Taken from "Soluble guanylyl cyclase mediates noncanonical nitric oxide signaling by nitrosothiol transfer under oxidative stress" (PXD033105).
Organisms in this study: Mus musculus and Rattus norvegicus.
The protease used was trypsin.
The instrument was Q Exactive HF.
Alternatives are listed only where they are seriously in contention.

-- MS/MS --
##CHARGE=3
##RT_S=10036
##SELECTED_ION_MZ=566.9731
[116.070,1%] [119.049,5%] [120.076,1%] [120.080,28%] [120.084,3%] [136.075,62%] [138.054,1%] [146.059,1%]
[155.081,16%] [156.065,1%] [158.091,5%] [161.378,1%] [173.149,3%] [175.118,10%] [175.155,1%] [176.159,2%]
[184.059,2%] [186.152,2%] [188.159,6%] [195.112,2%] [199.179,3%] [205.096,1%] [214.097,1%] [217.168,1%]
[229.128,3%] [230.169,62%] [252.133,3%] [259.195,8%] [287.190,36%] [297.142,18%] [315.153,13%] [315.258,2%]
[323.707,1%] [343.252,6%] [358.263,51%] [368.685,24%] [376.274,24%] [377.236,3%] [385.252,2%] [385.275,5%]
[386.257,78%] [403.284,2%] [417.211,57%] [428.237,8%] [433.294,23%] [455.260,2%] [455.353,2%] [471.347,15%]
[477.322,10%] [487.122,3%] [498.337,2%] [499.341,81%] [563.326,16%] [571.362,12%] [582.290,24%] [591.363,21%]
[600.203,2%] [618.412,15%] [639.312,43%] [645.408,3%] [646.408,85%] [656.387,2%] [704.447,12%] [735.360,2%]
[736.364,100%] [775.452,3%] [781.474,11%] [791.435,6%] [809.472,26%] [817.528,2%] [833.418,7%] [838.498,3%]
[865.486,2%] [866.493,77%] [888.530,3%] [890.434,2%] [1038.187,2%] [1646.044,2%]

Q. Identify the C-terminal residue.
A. Lysine (K)

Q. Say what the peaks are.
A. 376.274 y1 +K[TMT6plex], 433.294 y2 +G, 582.290 y3 +C[Methylthio], 639.312 y4 +G, 736.364 y5 +P, 368.685 y5^2, 833.418 y6 +P, 417.211 y6^2, 890.434 y7 +G, 287.190 b1 +[TMT6plex]-G, 386.257 b2 +V, 499.341 b3 +L, 646.408 b4 +F, 809.472 b5 +Y, 866.493 b6 +G, 259.195 a1, 358.263 a2, 471.347 a3, 618.412 a4, 781.474 a5, 838.498 a6, 155.081 int(GP), 195.112 int(PP), 252.133 int(GPP), 120.080 imm. F, 136.075 imm. Y, 230.169 tag ion

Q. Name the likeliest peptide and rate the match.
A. [TMT6plex]-GVLFYGPPGC[Methylthio]GK[TMT6plex] [confident, 99%]
Probable co-eluting peptide: [TMT6plex]-ILDFGLAR [z=2] - 175.118 y1, 563.326 y5, 571.362 b3, 775.452 b5, 791.435 y7, 888.530 b6